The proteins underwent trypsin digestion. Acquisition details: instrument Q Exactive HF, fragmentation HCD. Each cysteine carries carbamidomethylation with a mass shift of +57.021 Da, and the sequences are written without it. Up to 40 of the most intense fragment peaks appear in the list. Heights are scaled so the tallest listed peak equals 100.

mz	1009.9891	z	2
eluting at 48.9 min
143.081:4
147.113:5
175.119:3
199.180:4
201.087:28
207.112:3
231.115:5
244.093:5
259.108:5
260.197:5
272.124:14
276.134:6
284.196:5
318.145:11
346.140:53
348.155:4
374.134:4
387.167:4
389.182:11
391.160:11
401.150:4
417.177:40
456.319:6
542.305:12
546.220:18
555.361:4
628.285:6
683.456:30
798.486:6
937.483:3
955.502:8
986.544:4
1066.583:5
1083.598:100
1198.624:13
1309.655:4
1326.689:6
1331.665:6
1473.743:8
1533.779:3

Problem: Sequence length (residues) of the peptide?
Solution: 18 residues long.

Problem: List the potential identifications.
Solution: [Gln->pyro-Glu]-QYAAEFQDPGMDARPVLK 99%

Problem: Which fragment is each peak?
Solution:
| m/z | ion |
|---|---|
| 143.081 | int. AA |
| 147.113 | y1 |
| 201.087 | int. AE |
| 244.093 | int. QD |
| 260.197 | y2 |
| 272.124 | int. AAE |
| 276.134 | int. FQ |
| 318.145 | a3 |
| 346.140 | b3 |
| 348.155 | int. AEF |
| 389.182 | a4 |
| 391.160 | int. FQD |
| 401.150 | int. DPGM |
| 417.177 | b4 |
| 456.319 | y4 |
| 542.305 | y10++ |
| 546.220 | b5 |
| 628.285 | int. PGMDAR |
| 683.456 | y6 |
| 798.486 | y7 |
| 986.544 | y9 |
| 1083.598 | y10 |
| 1198.624 | y11 |
| 1309.655 | y12-NH3 |
| 1326.689 | y12 |
| 1473.743 | y13 |